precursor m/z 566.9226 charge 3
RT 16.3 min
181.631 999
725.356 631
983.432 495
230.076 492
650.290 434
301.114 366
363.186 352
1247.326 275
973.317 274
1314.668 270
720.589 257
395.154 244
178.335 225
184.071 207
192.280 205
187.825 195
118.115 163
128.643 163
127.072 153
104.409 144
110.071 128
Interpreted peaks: 363.186 (y3), 725.356 (y6), 983.432 (y8), 650.290 (y11++), 230.076 (b2), 301.114 (b3), 110.071 (imm H)
Leading candidate: NDAVTSQEEPQHSEK
Estimated confidence: probable, 90%
Precursor error: -1.9 ppm
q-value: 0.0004
Measured neutral mass: 1697.746 Da
Stretches of unproven order: N1-D2, T5-Q7, P10-H12, S13-K15

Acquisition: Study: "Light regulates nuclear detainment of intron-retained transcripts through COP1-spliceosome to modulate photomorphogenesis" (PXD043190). Species: Arabidopsis thaliana. Proteolysis: trypsin. The fragmentation method was HCD, and the measurements were made on Orbitrap Fusion.